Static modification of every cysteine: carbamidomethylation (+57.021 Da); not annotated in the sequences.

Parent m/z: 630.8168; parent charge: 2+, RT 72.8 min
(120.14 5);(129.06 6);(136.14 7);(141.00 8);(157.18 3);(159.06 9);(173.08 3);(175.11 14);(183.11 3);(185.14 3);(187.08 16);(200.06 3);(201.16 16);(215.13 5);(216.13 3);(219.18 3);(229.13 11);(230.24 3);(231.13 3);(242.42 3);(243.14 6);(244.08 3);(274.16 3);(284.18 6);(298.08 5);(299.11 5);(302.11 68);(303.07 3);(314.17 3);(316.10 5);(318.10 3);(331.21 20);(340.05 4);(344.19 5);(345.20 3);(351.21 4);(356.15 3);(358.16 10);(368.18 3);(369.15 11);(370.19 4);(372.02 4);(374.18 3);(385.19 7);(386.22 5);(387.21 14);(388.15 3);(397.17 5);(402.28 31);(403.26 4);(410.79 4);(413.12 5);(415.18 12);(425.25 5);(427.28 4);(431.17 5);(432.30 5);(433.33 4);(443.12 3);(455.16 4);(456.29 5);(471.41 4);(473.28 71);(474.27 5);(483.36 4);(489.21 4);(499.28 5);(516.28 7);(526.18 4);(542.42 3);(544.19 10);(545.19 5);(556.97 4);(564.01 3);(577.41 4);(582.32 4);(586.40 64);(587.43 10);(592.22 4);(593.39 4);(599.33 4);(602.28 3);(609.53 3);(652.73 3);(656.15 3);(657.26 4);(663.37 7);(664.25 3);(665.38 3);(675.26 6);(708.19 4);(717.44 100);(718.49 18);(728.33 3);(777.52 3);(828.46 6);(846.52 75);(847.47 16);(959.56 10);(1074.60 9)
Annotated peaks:
m/z 175.11: y_1 +R
m/z 331.21: y_3 +GV
m/z 402.28: y_4 +A
m/z 473.28: y_5 +A
m/z 586.40: y_6 +L
m/z 717.44: y_7 +M
m/z 846.52: y_8 +E
m/z 959.56: y_9 +L
m/z 1074.60: y_10 +D
m/z 187.08: b_2 +AD
m/z 302.11: b_3 +D
m/z 415.18: b_4 +L
m/z 544.19: b_5 +E
m/z 675.26: b_6 +M
m/z 314.17: y_3-17
m/z 385.19: y_4-17
m/z 456.29: y_5-17
m/z 828.46: y_8-18
m/z 284.18: b_3-18
m/z 397.17: b_4-18
m/z 526.18: b_5-18
m/z 657.26: b_6-18
m/z 159.06: a_2
m/z 387.21: a_4
m/z 516.28: a_5
m/z 403.26: y_4 M+1
m/z 474.27: y_5 M+1
m/z 587.43: y_6 M+1
m/z 718.49: y_7 M+1
m/z 847.47: y_8 M+1
Possible sequences:
1. ADDLEMLAAGVR (confident)
PTMs: none; Chemical formula: C52H89N15O19S; Theoretical neutral mass: 1259.6180 Da; Mass error: +0.8 ppm; Matched intensity: 67%; Bond coverage: 9 of 11; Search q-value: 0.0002; Source protein: Ribonuclease D (rnd, A0ABU5LL19); Residues: 336-347; Measured neutral mass: 1259.619 Da; Order not shown by the fragments: A1-D2, G10-V11

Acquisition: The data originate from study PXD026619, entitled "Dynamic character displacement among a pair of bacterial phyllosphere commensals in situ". Species listed for the study: Rhizobium sp. Leaf68 and Sphingomonas sp. Leaf257. The digest was prepared with trypsin. Peptides were fragmented with HCD and the spectra were recorded on Orbitrap Fusion. Expect fragment mass errors of up to 0.5 m/z.